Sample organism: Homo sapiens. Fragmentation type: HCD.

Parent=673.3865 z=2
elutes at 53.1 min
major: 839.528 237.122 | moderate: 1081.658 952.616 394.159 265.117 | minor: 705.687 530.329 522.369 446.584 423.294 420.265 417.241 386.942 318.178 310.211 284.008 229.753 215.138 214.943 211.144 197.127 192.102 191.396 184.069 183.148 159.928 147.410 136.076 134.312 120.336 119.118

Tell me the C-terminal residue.
Lysine (K)

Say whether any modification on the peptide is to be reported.
No, none.

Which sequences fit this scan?
TYEIPLVLVGNK
Estimated confidence: very strong
Close rivals: none

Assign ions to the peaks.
{"immonium Y": 136.076, "internal IP-CO": 183.148, "internal IP": 211.144, "a2": 237.122, "b2": 265.117, "internal PLV": 310.211, "y3": 318.178, "b3": 394.159, "y4": 417.241, "y8 2+": 420.265, "internal IPLV": 423.294, "y5": 530.329, "y8": 839.528, "y9": 952.616, "y10": 1081.658}

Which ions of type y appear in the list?
y3, y4, y5, y8, y9 and y10.

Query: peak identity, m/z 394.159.
What appears at m/z 394.159 is b3, namely the first 3 residues (TYE), charge 1+.

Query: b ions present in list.
b2 and b3.